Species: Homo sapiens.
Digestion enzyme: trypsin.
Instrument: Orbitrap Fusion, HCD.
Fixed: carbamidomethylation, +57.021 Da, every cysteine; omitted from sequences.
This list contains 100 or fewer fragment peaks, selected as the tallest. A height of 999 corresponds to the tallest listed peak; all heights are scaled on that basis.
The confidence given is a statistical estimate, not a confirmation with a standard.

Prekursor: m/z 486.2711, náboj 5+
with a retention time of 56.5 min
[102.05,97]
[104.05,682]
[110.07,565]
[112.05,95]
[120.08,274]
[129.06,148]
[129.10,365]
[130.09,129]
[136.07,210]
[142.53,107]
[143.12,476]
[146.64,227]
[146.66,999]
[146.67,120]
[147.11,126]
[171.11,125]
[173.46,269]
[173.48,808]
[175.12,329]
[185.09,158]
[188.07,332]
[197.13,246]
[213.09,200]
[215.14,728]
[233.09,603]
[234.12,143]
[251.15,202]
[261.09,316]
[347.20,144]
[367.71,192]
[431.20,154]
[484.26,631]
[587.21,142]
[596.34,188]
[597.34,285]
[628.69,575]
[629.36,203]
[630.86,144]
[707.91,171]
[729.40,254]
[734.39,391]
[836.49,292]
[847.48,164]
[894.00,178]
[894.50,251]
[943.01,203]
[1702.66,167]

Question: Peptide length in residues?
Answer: Residue count: 21.

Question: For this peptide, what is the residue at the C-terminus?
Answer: Arginine (R)

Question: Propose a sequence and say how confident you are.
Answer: MEIGLPDEKGRLQILHIHTAR (0.99)

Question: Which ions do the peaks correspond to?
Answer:
102.05  imm(E)
104.05  imm(M)
110.07  imm(H)
143.12  int IG-CO
171.11  int IG
175.12  y1
185.09  int PD-CO
213.09  int PD
233.09  a2
234.12  y4-NH3 2+
251.15  int LH
261.09  b2
347.20  y3
367.71  y6 2+
431.20  b4
484.26  y4
596.34  y15 3+
597.34  y5
628.69  y16 3+
707.91  y12 2+
734.39  y6
836.49  y14 2+
847.48  y7
894.00  y15 2+
894.50  y15 2+ isotope

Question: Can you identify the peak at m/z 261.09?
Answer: It is b2 at m/z 261.09: the first 2 residues (ME), charge 1+.

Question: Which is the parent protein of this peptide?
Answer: Vesicle-fusing ATPase (NSF, P46459), residues 393 to 413.

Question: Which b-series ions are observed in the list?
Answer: b2 and b4.